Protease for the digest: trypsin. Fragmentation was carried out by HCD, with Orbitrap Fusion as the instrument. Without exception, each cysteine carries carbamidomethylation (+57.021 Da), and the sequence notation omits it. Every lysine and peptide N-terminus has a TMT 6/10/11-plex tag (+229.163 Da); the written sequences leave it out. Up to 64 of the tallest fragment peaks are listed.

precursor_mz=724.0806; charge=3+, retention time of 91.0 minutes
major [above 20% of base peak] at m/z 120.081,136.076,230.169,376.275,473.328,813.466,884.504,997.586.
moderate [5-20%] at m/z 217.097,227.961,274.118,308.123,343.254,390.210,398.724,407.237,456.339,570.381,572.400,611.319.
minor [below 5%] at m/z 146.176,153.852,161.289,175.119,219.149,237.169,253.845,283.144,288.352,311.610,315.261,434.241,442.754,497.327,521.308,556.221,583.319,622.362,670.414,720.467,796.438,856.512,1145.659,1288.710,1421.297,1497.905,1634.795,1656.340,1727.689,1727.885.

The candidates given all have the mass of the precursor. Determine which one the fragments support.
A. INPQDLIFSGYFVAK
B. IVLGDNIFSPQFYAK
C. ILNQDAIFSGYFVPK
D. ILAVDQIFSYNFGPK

Answer: C, ILNQDAIFSGYFVPK. Tally of matched b and y ions: 3 for A, 2 for B, 11 for C and 5 for D.

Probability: 0.99
Peak assignments: y2 (473.328) | Imm-F (120.081) | b6 (884.504) | Imm-Y (136.076) | b5 (813.466) | y1 (376.275) | tag ion (230.169) | b7 (997.586) | b2 (456.339) | b3 (570.381) | b1 (343.254) | y3 (572.400) | internal SGY (308.123) | b10 (1288.710) | b5-NH3 (796.438) | a1 (315.261) | y2^2+ (237.169) | a6 (856.512)